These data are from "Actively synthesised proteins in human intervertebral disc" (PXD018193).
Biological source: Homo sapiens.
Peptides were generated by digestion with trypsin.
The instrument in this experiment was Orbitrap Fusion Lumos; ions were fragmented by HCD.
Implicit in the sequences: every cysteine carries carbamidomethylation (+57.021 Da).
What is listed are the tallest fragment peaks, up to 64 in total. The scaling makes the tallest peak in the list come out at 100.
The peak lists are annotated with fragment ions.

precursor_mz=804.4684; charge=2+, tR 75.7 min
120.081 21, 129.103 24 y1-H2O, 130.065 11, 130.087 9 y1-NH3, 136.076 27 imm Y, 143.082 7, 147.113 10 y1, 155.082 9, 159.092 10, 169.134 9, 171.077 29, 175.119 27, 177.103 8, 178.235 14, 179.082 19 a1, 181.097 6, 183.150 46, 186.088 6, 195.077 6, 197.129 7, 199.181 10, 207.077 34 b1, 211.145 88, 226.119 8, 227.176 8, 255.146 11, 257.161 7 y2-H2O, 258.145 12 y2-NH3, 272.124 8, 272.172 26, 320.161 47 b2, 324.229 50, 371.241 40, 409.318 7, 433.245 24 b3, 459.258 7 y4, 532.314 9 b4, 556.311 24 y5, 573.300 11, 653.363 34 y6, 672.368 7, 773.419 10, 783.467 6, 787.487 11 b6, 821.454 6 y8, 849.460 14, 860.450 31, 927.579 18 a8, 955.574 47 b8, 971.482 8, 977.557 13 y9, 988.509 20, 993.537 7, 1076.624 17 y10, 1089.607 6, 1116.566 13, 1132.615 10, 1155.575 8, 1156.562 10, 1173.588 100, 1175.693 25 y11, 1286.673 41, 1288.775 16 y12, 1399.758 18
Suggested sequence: [+43.0058]-YLIVVRPAPPPSQK - probable, 85% or another sequence or form - outside chance, 15%
Modified residues: carbamylation on the N-terminus | Calculated monoisotopic mass: 1606.9195 Da | Share of listed intensity explained: 36% | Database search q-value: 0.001 | Protein's organism: Homo sapiens | Observed mass: 1606.922 Da | Order not shown by the fragments: P7-A8, P11-Q13